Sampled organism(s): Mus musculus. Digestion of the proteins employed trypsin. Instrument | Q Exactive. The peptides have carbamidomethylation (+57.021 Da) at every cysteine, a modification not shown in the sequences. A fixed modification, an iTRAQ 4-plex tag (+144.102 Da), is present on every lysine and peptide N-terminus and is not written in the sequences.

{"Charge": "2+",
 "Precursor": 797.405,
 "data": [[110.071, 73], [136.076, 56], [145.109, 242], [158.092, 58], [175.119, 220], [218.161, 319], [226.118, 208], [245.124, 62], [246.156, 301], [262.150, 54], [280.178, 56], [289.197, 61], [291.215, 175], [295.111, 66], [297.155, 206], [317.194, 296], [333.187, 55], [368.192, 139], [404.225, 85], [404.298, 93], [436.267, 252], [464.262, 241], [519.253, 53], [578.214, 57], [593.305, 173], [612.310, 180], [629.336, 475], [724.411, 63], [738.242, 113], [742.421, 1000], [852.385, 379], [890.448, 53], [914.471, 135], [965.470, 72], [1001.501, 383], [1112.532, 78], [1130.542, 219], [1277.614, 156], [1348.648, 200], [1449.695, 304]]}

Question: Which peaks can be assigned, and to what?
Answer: y1 +R at 175.12; y2 +S at 262.15; y3 +A at 333.19; y4 +A at 404.23; y6 +PQ at 629.34; y7 +I at 742.42; y9 +GD at 914.47; y10 +S at 1001.50; y11 +E at 1130.54; y12 +F at 1277.61; y13 +A at 1348.65; b1 +T at 246.16; b2 +A at 317.19; b3 +F at 464.26; b4 +E at 593.31; b7 +SGD at 852.39; b8 +I at 965.47; y1-NH3 at 158.09; y2-NH3 at 245.12; y6-NH3 at 612.31; y7-H2O at 724.41; y11-H2O at 1112.53; a1 at 218.16; a2 at 289.20; a3 at 436.27; int. PQ at 226.12; int. PQA at 297.16; int. PQAA at 368.19; intact tag at 145.11

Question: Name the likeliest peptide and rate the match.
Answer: TAFESGDIPQAASR (prob. 99%)